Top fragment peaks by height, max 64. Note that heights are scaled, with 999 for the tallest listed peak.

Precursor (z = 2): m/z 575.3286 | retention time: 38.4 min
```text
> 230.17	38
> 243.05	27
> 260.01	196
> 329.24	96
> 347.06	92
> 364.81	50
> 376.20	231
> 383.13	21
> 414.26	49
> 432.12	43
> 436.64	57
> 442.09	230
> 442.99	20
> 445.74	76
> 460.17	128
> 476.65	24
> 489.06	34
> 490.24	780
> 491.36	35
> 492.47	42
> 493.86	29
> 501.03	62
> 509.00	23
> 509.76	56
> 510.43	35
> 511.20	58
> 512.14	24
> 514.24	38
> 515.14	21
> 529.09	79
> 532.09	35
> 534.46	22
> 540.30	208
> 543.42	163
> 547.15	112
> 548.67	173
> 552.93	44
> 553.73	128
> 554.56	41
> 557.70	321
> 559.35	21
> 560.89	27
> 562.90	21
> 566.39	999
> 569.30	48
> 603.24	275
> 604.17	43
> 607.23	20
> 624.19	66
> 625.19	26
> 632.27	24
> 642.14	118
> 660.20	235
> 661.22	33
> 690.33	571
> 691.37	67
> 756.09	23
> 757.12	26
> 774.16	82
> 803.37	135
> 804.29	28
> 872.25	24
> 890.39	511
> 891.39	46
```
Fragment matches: y1 +K(+229.16) at 376.20, y2 +N at 490.24, y3 +L at 603.24, y4 +S at 690.33, y5 +L at 803.37, y6 +S at 890.39, y7++ +Q at 509.76, b2 +MQ at 260.01, b3 +S at 347.06, b4 +L at 460.17, b5 +S at 547.15, b6 +L at 660.20, b7 +N at 774.16, b2-NH3 at 243.05, b4-H2O at 442.09, b5-H2O at 529.09, b6-H2O at 642.14, a4 at 432.12, a6 at 632.27, precursor-H2O++ at 566.39, b4-H2O M+1 at 442.99, y2 M+1 at 491.36, y3 M+1 at 604.17, b6 M+1 at 661.22, y4 M+1 at 691.37, y5 M+1 at 804.29, y6 M+1 at 891.39
Hits: {"MQSLSLNK(+229.16)": "confident, 99%"}
Mods: a TMT 6/10/11-plex tag on K8
Matched intensity: 70%
Backbone bonds with an ion: 7 of 7
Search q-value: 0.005
From protein: 28 kDa heat- and acid-stable phosphoprotein (Pdap1, Q3UHX2)
Protein positions: 174-181
Protein's organism: Mus musculus
Order taken from the database: none

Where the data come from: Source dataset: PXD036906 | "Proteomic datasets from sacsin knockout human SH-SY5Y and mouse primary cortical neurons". The origin of the sample is Mus musculus. The enzyme used for digestion was trypsin. The spectra were recorded with CID fragmentation. The fragment scans are low resolution (about ±0.5 m/z).